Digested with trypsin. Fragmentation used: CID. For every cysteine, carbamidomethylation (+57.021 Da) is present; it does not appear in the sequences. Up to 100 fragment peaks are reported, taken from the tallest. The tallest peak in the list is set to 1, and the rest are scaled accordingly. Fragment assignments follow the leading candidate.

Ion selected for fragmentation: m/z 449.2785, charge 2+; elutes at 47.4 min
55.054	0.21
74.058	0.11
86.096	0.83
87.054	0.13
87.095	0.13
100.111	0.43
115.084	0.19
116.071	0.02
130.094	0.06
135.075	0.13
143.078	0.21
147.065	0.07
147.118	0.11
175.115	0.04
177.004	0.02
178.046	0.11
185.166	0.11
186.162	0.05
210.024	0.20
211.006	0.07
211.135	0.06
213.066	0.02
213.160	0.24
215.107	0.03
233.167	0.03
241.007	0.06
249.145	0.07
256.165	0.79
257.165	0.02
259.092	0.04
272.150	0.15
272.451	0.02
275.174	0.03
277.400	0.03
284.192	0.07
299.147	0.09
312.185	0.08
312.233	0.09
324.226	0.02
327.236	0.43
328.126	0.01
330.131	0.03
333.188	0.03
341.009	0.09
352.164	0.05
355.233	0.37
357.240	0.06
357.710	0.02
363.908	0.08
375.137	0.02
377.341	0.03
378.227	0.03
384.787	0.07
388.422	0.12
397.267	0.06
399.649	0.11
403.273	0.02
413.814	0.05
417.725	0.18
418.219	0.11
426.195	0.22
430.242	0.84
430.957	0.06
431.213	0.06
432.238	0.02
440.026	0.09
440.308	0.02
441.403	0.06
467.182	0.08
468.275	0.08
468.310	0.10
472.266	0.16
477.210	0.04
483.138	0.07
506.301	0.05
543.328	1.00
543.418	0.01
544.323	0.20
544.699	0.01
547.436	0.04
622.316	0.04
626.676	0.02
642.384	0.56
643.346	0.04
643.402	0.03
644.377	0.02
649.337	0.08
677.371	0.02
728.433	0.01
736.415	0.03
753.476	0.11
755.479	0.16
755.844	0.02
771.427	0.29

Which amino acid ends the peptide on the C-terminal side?
R = arginine.

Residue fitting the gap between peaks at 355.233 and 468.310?
The gap is 113.077, which matches leucine or isoleucine (L/I), residue mass 113.084.

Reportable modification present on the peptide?
No, none to report.

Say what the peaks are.
y3 +SAR: 333.19
y4 +P: 430.24
y5 +I: 543.33
y6 +V: 642.38
y7 +L: 755.48
b3 +AAL: 256.17
b4 +V: 355.23
b5 +I: 468.31
imm L/I: 86.10

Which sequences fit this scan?
AALVIPSAR
Chance of being right: 99%
Other contenders: -